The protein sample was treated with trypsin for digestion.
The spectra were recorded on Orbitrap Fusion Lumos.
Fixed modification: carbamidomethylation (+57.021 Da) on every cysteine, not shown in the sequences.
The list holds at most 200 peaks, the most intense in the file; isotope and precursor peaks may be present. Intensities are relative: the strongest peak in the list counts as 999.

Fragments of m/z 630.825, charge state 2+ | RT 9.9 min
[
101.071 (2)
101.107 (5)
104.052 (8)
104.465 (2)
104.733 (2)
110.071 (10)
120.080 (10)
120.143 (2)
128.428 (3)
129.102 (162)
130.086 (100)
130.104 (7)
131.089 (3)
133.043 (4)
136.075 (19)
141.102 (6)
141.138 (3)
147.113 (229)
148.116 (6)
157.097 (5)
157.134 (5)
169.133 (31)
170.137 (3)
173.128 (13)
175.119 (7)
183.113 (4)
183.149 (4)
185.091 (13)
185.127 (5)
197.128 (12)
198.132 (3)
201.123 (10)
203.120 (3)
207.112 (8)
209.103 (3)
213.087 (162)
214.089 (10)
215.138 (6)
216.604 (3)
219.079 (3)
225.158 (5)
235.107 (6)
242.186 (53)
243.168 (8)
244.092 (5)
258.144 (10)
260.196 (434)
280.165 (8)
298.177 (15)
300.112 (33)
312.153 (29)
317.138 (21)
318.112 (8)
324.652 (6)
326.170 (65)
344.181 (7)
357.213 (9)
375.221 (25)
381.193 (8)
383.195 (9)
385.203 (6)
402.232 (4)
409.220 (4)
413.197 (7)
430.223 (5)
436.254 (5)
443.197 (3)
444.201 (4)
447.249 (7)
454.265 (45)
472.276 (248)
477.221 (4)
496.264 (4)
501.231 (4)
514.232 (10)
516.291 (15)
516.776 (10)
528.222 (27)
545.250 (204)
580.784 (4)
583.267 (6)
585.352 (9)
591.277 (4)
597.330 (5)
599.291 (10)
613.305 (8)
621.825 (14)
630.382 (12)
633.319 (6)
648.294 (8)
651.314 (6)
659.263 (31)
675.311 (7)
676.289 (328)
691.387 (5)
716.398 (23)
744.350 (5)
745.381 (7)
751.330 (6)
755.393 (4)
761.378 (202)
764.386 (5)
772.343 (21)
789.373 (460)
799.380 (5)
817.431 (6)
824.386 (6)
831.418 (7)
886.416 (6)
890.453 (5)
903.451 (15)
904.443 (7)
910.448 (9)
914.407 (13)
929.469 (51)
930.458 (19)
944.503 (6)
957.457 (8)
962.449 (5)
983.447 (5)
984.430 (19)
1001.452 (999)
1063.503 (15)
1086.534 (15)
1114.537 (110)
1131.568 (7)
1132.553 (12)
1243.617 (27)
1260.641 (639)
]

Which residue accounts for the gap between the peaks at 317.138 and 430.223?
Peak-to-peak difference 113.085; matches leucine or isoleucine (L/I), residue mass 113.084.

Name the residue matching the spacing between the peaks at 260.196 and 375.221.
They sit 115.025 apart, and that matches aspartate (D) (residue mass 115.027).

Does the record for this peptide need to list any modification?
Modifications to report: none.

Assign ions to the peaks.
147.11,y1
260.20,y2
375.22,y3
472.28,y4
716.40,y6
944.50,y8
317.14,b2
430.22,b3
545.25,b4
676.29,b5
789.37,b6
1001.45,b8
501.23,b8++
1114.54,b9
129.10,y1-H2O
130.09,y1-NH3
242.19,y2-H2O
243.17,y2-NH3
357.21,y3-H2O
454.27,y4-H2O
300.11,b2-NH3
413.20,b3-NH3
528.22,b4-NH3
659.26,b5-NH3
772.34,b6-NH3
983.45,b8-H2O
984.43,b8-NH3
133.04,a1
648.29,a5
761.38,a6
1086.53,a9
621.83,prec-H2O++
1260.64,prec
185.09,int. PD-CO
213.09,int. PD
326.17,int. IPD
101.11,Imm-K
104.05,Imm-M
130.10,y1-H2O isotope
131.09,y1-NH3 isotope
148.12,y1 isotope
214.09,int. PD isotope

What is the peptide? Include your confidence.
CRLDMIPDLK
ID confidence: 0.99

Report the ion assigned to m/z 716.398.
What appears at m/z 716.398 is y6, namely the last 6 residues (MIPDLK), charge 1+.

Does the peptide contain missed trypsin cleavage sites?
The sequence shows 1: after R2.

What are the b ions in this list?
b2, b3, b4, b5, b6, b8 and b9.

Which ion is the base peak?
At m/z 1001.452: b8, corresponding to the first 8 residues (CRLDMIPD), charge 1+.